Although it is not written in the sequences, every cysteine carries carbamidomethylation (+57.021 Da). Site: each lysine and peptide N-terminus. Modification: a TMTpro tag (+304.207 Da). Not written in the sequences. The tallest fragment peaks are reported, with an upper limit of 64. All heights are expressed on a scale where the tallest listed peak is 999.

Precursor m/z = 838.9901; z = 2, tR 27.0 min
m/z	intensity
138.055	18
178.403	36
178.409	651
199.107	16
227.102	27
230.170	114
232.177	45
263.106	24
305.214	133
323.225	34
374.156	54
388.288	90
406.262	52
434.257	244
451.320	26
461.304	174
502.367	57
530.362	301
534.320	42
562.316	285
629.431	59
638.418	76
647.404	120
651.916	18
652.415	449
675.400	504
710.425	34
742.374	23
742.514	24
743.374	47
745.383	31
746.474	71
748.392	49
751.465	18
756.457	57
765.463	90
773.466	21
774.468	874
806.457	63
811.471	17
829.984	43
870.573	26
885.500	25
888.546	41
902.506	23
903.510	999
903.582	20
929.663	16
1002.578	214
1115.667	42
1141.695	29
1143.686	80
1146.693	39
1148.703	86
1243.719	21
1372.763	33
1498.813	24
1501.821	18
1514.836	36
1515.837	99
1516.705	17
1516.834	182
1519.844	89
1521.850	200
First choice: EQIVPKPEE - 0.99
Modified residues: only the fixed ones
Backbone bonds with an ion: 7 of 8
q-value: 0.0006
From protein: Large ribosomal subunit protein uL22 (RPL17, P18621)
Position in protein: 154-162
Species: Homo sapiens
Precursor neutral mass: 1675.966 Da
Order taken from the database: P7-E8
Interpreted peaks:
m/z 199.107: int(PE-28)
m/z 227.102: int(PE)
m/z 305.214: whole tag
m/z 374.156: y(3)
m/z 406.262: a(1)
m/z 434.257: b(1)
m/z 502.367: int(PK-28)
m/z 530.362: int(PK)
m/z 534.320: a(2)
m/z 562.316: b(2)
m/z 629.431: int(VPK)
m/z 647.404: a(3)
m/z 652.415: b(6)^2+
m/z 675.400: b(3)
m/z 742.514: int(IVPK)
m/z 746.474: a(4)
m/z 756.457: b(4)-18
m/z 765.463: b(8)^2+
m/z 774.468: b(4)
m/z 806.457: y(4)
m/z 829.984: p-18^2+
m/z 885.500: y(5)-18
m/z 903.510: y(5)
m/z 1002.578: y(6)
m/z 1115.667: y(7)
m/z 1243.719: y(8)

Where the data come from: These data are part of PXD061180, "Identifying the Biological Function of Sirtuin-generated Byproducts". Sample origin: Homo sapiens. Conditions of this sample: strain: HCT116; material: cell lysate; extract: soluble fraction after 48-58 °C heat gradient; multiplexed treatments: water control, O-acetyl-ADP-ribose, ADP-ribose, nicotinamide, NAD, AMP (1 mM each). Proteolysis: trypsin. Fragment spectra were generated by HCD and measured on Orbitrap Fusion Lumos.